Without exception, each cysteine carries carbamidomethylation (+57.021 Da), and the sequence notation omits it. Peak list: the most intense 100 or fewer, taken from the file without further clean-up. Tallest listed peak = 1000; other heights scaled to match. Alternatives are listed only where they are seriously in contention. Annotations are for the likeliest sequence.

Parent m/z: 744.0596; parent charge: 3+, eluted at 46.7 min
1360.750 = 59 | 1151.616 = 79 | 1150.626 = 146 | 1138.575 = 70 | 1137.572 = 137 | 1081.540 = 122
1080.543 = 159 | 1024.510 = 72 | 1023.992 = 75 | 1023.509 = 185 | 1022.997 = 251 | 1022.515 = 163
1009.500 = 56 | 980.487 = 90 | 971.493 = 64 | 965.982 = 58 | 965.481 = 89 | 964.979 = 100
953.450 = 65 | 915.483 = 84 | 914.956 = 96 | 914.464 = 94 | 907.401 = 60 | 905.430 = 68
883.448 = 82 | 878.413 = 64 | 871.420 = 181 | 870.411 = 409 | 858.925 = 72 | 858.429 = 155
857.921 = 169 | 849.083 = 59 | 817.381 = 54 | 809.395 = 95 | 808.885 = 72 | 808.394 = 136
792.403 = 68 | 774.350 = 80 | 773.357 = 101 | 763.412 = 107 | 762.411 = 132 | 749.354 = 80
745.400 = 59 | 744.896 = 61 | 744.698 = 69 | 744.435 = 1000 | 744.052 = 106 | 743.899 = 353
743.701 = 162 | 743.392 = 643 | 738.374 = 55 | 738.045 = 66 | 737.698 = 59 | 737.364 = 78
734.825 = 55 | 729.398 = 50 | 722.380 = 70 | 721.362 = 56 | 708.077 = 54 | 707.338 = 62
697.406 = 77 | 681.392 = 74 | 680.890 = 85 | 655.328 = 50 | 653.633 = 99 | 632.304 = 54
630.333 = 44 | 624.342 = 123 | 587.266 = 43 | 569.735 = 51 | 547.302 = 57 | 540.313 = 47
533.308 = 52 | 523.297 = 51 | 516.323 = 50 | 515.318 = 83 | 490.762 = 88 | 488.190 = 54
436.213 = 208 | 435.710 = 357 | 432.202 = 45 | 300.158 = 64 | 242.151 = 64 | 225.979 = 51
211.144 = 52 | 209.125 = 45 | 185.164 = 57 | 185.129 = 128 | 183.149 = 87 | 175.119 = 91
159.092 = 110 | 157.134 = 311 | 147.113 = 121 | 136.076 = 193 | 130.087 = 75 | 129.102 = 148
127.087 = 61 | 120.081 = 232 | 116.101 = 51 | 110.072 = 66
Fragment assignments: 175.12 (y1 +R), 773.36 (y6), 870.41 (y7 +P), 435.71 (y7++), 1080.54 (y9 +PL), 1137.57 (y10 +G), 697.41 (b6), 490.76 (b9++ +PAD), 547.30 (b10++ +L), 1150.63 (b11 +G), 624.34 (b12++ +P), 1360.75 (b13 +L), 680.89 (b13++), 729.40 (b14++ +P), 964.98 (y18-NH3++), 738.05 (p-H2O+++), 300.16 (int ADL), 159.09 (immonium W), 436.21 (y7++ M+1), 681.39 (b13++ M+1), 738.37 (p-H2O+++ M+1), 871.42 (y7 M+1), 965.48 (y18-NH3++ M+1), 965.98 (y18-NH3++ M+2), 1081.54 (y9 M+1), 1138.58 (y10 M+1)
Best match: KRPSLDPADLGPLPPGWEER
Assignment confidence: 90%
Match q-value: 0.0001 | Precursor neutral mass: 2229.157 Da | Residues the ladder does not order: K1-D6, P7-D9, P15-E19

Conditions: Origin (species): Scophthalmus maximus. The sample: material: liver lipid droplets; time: 48 hours post-injection; treatment: PBS injection (control). Enzymatic digestion was performed using trypsin. Mass spectrometer: Q Exactive HF. Fragmentation method: HCD.